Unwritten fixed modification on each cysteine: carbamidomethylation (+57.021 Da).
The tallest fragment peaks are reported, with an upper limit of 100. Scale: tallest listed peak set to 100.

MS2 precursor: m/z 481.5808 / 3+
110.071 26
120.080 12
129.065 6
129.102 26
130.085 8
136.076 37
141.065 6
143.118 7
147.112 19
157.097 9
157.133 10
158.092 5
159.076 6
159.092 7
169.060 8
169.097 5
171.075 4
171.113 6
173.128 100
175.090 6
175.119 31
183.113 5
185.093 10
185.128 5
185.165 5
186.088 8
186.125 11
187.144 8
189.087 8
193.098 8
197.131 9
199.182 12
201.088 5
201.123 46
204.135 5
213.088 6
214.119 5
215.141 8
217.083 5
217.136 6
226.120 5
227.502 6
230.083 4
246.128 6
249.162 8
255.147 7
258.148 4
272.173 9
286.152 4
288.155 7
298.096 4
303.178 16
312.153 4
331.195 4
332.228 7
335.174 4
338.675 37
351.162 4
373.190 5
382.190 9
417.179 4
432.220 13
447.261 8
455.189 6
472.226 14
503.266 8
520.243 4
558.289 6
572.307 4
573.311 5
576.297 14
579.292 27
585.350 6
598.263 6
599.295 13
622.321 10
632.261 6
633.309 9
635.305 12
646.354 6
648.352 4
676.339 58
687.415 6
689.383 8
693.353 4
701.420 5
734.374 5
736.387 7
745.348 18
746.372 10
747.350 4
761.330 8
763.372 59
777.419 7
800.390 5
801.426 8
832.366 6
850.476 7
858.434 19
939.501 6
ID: ISGNNVIICHMGK, 99%
Modified residues: only the fixed ones; Formula: C60H103N19O18S2; Monoisotopic mass: 1441.7170 Da; Matched intensity: 28%; Bond coverage: 9 of 12; From protein: LOC790886 protein (LOC790886, A6QPD4); Location: 191-203; Neutral mass: 1441.721 Da
Annotated peaks: {"110.07": "imm. H", "129.10": "y1-H2O", "130.09": "y1-NH3", "147.11": "y1", "173.13": "a2", "183.11": "b2-H2O", "186.13": "y2-H2O", "201.12": "b2", "204.14": "y2", "258.15": "b3", "335.17": "y3", "472.23": "y4", "632.26": "y5", "745.35": "y6", "858.43": "y7"}

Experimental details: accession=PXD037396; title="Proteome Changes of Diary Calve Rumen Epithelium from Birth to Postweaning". Taxonomy: Bos taurus. Conditions of this sample: strain: Holstein; material: rumen epithelium. The protein sample was treated with trypsin for digestion. MS/MS on Q Exactive HF, fragmentation by HCD.